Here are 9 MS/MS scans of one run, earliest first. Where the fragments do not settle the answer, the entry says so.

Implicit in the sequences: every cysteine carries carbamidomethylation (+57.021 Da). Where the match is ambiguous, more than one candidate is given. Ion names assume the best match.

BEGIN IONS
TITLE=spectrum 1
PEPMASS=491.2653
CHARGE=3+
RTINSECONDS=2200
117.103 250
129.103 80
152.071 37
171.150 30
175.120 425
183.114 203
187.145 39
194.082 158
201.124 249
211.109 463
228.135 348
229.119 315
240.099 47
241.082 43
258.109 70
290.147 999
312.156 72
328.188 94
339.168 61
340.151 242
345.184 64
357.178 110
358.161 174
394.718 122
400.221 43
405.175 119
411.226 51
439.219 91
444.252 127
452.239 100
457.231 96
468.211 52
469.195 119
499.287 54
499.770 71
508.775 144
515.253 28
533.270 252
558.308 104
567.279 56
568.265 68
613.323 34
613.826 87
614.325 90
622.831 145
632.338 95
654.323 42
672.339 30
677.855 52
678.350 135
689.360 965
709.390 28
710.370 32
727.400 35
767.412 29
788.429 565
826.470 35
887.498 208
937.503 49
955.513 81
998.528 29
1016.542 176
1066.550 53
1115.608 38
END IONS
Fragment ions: 175.120 y1, 201.124 int. EV-CO, 211.109 b2-NH3, 228.135 b2, 229.119 int. EV, 240.099 int. QE-H2O, 258.109 int. QE, 290.147 y2, 328.188 int. VQ[Deamidated]V, 339.168 b3-H2O, 340.151 b3-NH3, 345.184 y6++, 357.178 b3, 358.161 int. EVQ[Deamidated], 394.718 y7++, 400.221 int. GVKD, 405.175 y3, 439.219 b4-NH3, 444.252 y8++, 457.231 int. EVQ[Deamidated]V, 499.770 y9-H2O++, 508.775 y9++, 533.270 y4, 558.308 y10++, 567.279 b5-H2O, 568.265 b5-NH3, 613.826 y11-H2O++, 614.325 y5-H2O, 622.831 y11++, 632.338 y5, 672.339 y6-NH3, 677.855 y12-H2O++, 678.350 y12-NH3++, 689.360 y6, 788.429 y7, 887.498 y8, 998.528 y9-H2O, 1016.542 y9, 1115.608 y10
Call: VQEVQ[Deamidated]VVGVKDDR (99%)
Mods: deamidation on Q5; Molecular formula: C62H106N18O23; Matched intensity: 81%

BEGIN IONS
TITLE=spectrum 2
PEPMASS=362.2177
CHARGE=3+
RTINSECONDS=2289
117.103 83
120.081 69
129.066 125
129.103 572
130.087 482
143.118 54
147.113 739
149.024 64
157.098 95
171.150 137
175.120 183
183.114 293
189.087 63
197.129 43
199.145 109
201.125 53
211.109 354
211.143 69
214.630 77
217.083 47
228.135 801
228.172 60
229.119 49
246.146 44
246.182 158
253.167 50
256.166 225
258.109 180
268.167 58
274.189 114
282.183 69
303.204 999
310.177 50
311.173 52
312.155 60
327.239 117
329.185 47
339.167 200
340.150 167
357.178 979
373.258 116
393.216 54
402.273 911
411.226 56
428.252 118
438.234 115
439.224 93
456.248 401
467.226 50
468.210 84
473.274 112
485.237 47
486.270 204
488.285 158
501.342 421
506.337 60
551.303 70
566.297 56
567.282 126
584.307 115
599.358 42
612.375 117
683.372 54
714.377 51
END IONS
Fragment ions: 129.103 y1-H2O, 130.087 y1-NH3, 147.113 y1, 157.098 int. VG, 171.150 int. VV-CO, 199.145 int. VV, 201.125 int. EV-CO, 211.109 b2-NH3, 228.135 b2, 228.172 y2-H2O, 229.119 int. EV, 246.182 y2, 256.166 int. VVG, 258.109 int. QE, 303.204 y3, 329.185 a3, 339.167 b3-H2O, 340.150 b3-NH3, 357.178 b3, 402.273 y4, 428.252 a4, 438.234 b4-H2O, 439.224 b4-NH3, 456.248 b4, 485.237 int. QEVQ, 501.342 y5, 566.297 b5-H2O, 567.282 b5-NH3, 584.307 b5, 612.375 y6-NH3, 683.372 b6
Call: VQEVQVVGVK (98%)
Mods: none; Molecular formula: C48H85N13O15; Matched intensity: 76%

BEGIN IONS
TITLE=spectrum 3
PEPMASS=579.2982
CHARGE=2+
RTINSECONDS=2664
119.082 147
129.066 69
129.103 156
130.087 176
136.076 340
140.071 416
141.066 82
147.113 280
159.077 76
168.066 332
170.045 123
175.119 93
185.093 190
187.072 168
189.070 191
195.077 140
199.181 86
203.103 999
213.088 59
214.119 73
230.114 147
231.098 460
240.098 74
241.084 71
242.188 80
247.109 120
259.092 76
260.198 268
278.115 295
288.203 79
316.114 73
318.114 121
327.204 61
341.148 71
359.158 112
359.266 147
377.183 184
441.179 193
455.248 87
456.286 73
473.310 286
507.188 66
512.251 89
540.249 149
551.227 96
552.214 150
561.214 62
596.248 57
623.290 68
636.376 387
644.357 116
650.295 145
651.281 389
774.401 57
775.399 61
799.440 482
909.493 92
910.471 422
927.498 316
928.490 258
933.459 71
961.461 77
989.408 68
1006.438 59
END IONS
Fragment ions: 129.103 y1-H2O, 130.087 y1-NH3, 136.076 Y immonium, 147.113 y1, 203.103 a2, 213.088 b2-H2O, 214.119 int. NV, 231.098 b2, 242.188 y2-H2O, 260.198 y2, 278.115 int. YN, 327.204 int. NVL, 341.148 b3-H2O, 359.158 b3, 359.266 y3, 377.183 int. YNV, 441.179 int. YYN, 456.286 y4-NH3, 473.310 y4, 540.249 int. YYNV, 636.376 y5, 799.440 y6, 910.471 y7-NH3, 927.498 y7
Call: TQ[Deamidated]QYYNVLK (99%)
Mods: deamidation on Q2; Molecular formula: C53H80N12O17; Matched intensity: 55%

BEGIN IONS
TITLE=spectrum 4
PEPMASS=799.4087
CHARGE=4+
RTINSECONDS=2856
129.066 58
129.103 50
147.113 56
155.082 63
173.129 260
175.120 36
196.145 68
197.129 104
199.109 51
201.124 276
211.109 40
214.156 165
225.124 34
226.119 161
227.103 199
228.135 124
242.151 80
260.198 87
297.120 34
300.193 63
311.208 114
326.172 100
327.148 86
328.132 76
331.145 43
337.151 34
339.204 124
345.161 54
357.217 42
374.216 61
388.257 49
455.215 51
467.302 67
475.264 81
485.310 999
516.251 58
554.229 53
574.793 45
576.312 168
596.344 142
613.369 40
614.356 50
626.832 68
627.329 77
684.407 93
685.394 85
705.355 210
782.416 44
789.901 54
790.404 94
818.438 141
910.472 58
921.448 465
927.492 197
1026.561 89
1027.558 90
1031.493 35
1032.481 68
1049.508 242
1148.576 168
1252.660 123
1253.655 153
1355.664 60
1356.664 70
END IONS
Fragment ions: 129.103 y1-H2O, 147.113 y1, 226.119 int. PGA, 242.151 int. GAL, 260.198 y2, 326.172 int. PEV, 339.204 int. PGAL, 388.257 y4, 455.215 int. PEVE, 485.310 y5, 596.344 y6-NH3, 613.369 y6, 626.832 y12++, 627.329 y12++ isotope, 684.407 y7, 910.472 y9-NH3, 927.492 y9, 1026.561 y10, 1027.558 y10 isotope, 1252.660 y12, 1253.655 y12 isotope, 1355.664 b22++
Call: QFKTQQYYNVLKQICPEVENAQPGALK (90%)
Mods: only the fixed ones; Molecular formula: C143H224N38O43S; Matched intensity: 41%

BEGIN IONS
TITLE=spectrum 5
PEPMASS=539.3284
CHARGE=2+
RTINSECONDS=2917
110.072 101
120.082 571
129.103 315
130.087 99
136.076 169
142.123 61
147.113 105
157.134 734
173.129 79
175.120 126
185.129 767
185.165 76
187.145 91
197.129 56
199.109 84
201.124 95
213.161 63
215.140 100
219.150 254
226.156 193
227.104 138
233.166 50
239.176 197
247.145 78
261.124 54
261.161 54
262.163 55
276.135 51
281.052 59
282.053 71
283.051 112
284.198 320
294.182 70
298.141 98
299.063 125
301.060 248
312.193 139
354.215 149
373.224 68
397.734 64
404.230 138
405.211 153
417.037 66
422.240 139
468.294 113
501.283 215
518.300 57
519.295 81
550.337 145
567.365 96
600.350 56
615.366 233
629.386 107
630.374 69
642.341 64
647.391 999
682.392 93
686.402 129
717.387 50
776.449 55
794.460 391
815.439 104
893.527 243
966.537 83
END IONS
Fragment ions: 120.082 F immonium, 129.103 y1-H2O, 130.087 y1-NH3, 147.113 y1, 157.134 a2, 185.129 b2, 185.165 int. LV-CO, 213.161 int. LV, 219.150 int. VF-CO, 226.156 int. PK, 247.145 int. VF, 276.135 int. QF, 284.198 b3, 294.182 y2, 354.215 int. PKQ, 373.224 int. FPK, 397.734 y6++, 404.230 y3-H2O, 405.211 y3-NH3, 422.240 y3, 501.283 int. FPKQ, 550.337 y4, 647.391 y5, 794.460 y6, 893.527 y7
Call: ALVFPKQFK (99%)
Mods: none; Molecular formula: C54H84N12O11; Matched intensity: 63%

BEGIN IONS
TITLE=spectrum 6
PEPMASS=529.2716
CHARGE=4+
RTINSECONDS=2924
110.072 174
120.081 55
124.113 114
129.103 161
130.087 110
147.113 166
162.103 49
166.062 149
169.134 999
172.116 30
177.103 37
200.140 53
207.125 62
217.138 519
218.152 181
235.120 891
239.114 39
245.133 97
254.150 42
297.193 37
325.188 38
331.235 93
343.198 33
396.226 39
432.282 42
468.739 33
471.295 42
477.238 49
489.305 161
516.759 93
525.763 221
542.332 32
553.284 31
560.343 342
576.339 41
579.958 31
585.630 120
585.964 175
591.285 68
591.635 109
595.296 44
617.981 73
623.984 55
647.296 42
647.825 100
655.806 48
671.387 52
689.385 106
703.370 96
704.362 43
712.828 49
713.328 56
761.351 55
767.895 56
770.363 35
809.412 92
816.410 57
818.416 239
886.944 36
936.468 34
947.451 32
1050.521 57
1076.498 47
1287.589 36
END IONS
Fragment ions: 110.072 H immonium, 129.103 y1-H2O, 130.087 y1-NH3, 147.113 y1, 200.140 y2-H2O, 207.125 int. PH-CO, 217.138 a2, 218.152 y2, 235.120 int. PH, 239.114 int. HT, 245.133 b2, 331.235 y3, 343.198 int. AGTL, 432.282 y4, 468.739 b8++, 471.295 y5-H2O, 489.305 y5, 542.332 y6-H2O, 560.343 y6, 591.635 y16+++, 623.984 y17+++, 647.825 b11++, 689.385 y7, 703.370 y13++, 767.895 y14++, 809.412 y15-H2O++, 818.416 y15++, 886.944 y16++, 936.468 b8
Call: IMPHTEARIMNMEAGTLAK (99%)
Mods: none; Molecular formula: C89H152N26O27S3; Matched intensity: 57%

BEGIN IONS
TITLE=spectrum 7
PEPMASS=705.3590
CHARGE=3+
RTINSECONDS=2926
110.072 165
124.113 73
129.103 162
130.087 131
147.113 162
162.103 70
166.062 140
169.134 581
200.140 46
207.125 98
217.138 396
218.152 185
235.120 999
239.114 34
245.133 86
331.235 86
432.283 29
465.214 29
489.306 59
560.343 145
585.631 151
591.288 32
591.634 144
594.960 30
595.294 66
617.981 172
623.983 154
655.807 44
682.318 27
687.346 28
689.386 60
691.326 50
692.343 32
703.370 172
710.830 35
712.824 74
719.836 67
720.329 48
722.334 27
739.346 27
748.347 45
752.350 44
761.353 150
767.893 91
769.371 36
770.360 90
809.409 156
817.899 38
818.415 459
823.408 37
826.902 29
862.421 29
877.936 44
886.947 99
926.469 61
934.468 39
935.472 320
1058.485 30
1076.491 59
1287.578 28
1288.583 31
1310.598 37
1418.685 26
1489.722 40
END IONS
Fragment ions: 110.072 H immonium, 129.103 y1-H2O, 130.087 y1-NH3, 147.113 y1, 200.140 y2-H2O, 207.125 int. PH-CO, 217.138 a2, 218.152 y2, 235.120 int. PH, 239.114 int. HT, 245.133 b2, 331.235 y3, 432.283 y4, 465.214 int. PHTE, 489.306 y5, 560.343 y6, 591.634 y16+++, 623.983 y17+++, 689.386 y7, 691.326 b6-H2O, 703.370 y13++, 767.893 y14++, 809.409 y15-H2O++, 818.415 y15++, 877.936 y16-H2O++, 886.947 y16++, 926.469 y17-H2O++, 934.468 y9, 935.472 y17++
Call: IMPHTEARIMNMEAGTLAK (99%)
Mods: none; Molecular formula: C89H152N26O27S3; Matched intensity: 65%

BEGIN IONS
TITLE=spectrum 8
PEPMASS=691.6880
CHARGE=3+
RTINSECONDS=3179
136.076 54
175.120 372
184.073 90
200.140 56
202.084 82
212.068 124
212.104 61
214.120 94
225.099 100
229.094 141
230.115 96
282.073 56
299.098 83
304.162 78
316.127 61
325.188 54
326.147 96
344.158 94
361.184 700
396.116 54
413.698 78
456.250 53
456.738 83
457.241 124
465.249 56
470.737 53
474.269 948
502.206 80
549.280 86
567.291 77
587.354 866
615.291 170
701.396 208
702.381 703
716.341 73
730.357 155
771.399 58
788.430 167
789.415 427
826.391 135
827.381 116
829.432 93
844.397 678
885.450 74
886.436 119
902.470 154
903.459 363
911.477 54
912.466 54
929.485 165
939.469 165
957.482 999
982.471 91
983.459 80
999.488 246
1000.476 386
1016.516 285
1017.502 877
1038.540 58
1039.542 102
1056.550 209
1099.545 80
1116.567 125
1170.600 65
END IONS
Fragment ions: 136.076 Y immonium, 175.120 y1, 184.073 int. NS-H2O, 202.084 int. NS, 212.104 b3-H2O, 214.120 int. VN, 225.099 int. SH, 229.094 int. NN, 230.115 b3, 304.162 y2, 316.127 int. NNS, 325.188 b4-H2O, 344.158 y3-NH3, 361.184 y3, 413.698 b8-H2O++, 457.241 y4-NH3, 470.737 b9-NH3++, 474.269 y4, 502.206 int. SHYN, 549.280 b6-H2O, 567.291 b6, 587.354 y5, 702.381 y6, 730.357 b7, 771.399 y7-H2O, 789.415 y7, 826.391 b8-H2O, 827.381 b8-NH3, 844.397 b8, 885.450 b17++, 886.436 y8-NH3, 903.459 y8, 929.485 a9, 939.469 b9-H2O, 957.482 b9, 999.488 y9-H2O, 1000.476 y9-NH3, 1017.502 y9, 1038.540 b10-H2O, 1056.550 b10, 1099.545 y10-NH3, 1116.567 y10, 1170.600 b11
Call: GATLSHYNIVNNSN[Deamidated]ILGER (75%); else GATLSHYNIVNN[Deamidated]SNILGER (20%)
The site of the modification is ambiguous.

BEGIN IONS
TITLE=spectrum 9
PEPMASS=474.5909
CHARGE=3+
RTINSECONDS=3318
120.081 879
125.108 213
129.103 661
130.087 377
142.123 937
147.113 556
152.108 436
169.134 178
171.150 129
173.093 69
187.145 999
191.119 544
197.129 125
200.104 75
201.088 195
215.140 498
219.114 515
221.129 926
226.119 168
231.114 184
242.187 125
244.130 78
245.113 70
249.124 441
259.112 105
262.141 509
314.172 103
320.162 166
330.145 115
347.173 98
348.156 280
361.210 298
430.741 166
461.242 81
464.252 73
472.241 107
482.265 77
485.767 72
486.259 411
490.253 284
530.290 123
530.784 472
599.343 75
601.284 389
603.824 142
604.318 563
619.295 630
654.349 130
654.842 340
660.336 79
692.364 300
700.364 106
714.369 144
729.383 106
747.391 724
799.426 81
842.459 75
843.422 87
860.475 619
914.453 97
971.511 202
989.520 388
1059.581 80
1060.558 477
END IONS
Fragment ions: 120.081 F immonium, 129.103 y1-H2O, 130.087 y1-NH3, 147.113 y1, 173.093 int. AQ[Deamidated]-CO, 187.145 a2, 191.119 int. FA-CO, 197.129 b2-H2O, 201.088 int. AQ[Deamidated], 215.140 b2, 219.114 int. FA, 221.129 int. TF-CO, 231.114 int. TF-H2O, 242.187 int. LK, 244.130 y2-H2O, 245.113 y2-NH3, 249.124 int. TF, 262.141 y2, 314.172 int. AQ[Deamidated]L, 320.162 int. TFA, 348.156 int. FAQ[Deamidated], 361.210 y3, 430.741 y7++, 461.242 int. FAQ[Deamidated]L, 472.241 y4-H2O, 486.259 y8-H2O++, 490.253 y4, 530.784 y9++, 601.284 y5-H2O, 604.318 y10++, 619.295 y5, 654.842 y11++, 729.383 y6-H2O, 747.391 y6, 842.459 y7-H2O, 860.475 y7, 971.511 y8-H2O, 989.520 y8, 1060.558 y9
Call: LTFAQ[Deamidated]LKEEVDK (99%)
Mods: deamidation on Q5; Molecular formula: C64H104N14O22; Matched intensity: 78%

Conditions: This sample is of Homo sapiens origin. The peptides result from digestion with trypsin. Fragmentation | HCD.